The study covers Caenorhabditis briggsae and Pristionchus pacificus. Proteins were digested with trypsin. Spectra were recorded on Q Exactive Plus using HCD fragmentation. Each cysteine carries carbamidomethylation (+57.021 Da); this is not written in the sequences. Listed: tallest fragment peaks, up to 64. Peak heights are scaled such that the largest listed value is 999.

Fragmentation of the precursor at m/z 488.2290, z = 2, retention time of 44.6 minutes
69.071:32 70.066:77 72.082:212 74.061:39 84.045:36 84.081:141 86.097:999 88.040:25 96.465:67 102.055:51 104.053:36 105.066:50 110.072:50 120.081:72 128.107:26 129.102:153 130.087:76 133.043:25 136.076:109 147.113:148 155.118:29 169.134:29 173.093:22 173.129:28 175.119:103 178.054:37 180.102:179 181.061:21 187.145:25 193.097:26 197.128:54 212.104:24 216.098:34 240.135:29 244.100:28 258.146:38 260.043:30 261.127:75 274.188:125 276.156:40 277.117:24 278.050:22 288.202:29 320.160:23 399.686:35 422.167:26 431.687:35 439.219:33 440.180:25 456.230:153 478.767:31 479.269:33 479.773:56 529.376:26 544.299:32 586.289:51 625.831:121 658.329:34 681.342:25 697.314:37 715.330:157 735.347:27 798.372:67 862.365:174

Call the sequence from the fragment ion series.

The 2+ precursor ion, m/z 488.2290, has neutral mass 974.443 Da.

Reading the y ions from the C-terminus, with water plus a proton (19.018) as the start:
y1 147.113: +128.095 = K
y2 276.156: +129.043 = E
y3 439.219: +163.063 = Y
y4 586.289: +147.070 = F
y5 715.330: +129.041 = E
y6 862.365: +147.035 = M(+15.99)
Remainder from the last y ion to MH+: 113.09 = L/I

The match is IM[+15.9949]EFYEK (calculated mass 974.442 Da). The masses do not tell L from I, so that choice is not read from the ladders.

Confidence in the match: secure
Interpreted peaks: 147.113 -> y1, 276.156 -> y2, 439.219 -> y3, 586.289 -> y4, 715.330 -> y5, 862.365 -> y6, 431.687 -> y6 2+, 261.127 -> b2, 129.102 -> y1-H2O, 130.087 -> y1-NH3, 258.146 -> y2-H2O, 697.314 -> y5-H2O, 798.372 -> y6-CH4SO, 399.686 -> y6-CH4SO 2+, 197.128 -> b2-CH4SO, 456.230 -> precursor-CH4SO 2+, 277.117 -> internal EF, 440.180 -> internal EFY, 84.045 -> imm. E-H2O, 84.081 -> imm. K-NH3, 86.097 -> imm. L/I, 102.055 -> imm. E, 104.053 -> imm. M, 120.081 -> imm. F, 136.076 -> imm. Y